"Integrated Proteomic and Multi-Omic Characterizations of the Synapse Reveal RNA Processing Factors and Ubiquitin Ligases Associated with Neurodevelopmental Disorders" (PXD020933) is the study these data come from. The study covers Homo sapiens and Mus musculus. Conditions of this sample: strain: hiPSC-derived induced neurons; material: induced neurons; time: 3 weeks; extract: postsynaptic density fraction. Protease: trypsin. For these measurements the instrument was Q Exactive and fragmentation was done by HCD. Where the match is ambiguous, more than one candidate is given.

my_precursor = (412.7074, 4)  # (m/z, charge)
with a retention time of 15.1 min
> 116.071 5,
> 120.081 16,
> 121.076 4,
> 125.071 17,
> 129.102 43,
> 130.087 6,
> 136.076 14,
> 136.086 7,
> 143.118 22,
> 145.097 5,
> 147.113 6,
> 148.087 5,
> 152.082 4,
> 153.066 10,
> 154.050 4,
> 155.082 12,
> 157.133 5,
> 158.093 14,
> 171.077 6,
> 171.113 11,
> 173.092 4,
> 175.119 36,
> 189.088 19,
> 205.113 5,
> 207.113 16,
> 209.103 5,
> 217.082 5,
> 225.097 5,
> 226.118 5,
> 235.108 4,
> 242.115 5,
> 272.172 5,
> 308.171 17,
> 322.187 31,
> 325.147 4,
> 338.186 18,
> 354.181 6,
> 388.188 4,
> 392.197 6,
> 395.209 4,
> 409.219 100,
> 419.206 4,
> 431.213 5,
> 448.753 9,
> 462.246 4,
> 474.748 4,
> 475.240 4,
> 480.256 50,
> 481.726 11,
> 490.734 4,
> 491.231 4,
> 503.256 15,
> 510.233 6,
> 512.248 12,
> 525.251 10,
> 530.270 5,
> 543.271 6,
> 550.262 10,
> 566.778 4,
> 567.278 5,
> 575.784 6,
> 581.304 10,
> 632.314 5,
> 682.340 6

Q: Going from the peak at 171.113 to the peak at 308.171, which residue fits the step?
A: The distance between the peaks is 137.058, which fits the residue mass of histidine (H), 137.059.

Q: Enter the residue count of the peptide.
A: Its length is 16 residues.

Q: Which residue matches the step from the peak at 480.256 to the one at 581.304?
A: That is a gap of 101.048, so it matches threonine (T) (residue mass 101.048).

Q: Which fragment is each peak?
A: 120.081 (imm. F) | 143.118 (a2) | 145.097 (int. TA-CO) | 155.082 (int. PG) | 158.093 (y1-NH3) | 171.077 (int. ST-H2O) | 171.113 (b2) | 173.092 (int. TA) | 175.119 (y1) | 189.088 (int. ST) | 205.113 (y3 2+) | 207.113 (int. SF-CO) | 209.103 (int. AH) | 225.097 (int. HS) | 235.108 (int. SF) | 242.115 (int. PGS) | 308.171 (b3) | 322.187 (y2) | 388.188 (b8-NH3 2+) | 392.197 (y3-NH3) | 409.219 (y3) | 431.213 (b9-H2O 2+) | 462.246 (y4-H2O) | 480.256 (y4) | 510.233 (b5) | 525.251 (b11-H2O 2+) | 575.784 (b12-H2O 2+) | 581.304 (y5)

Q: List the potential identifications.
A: VAHSDKPGSTSTASFR
Posterior probability: 0.99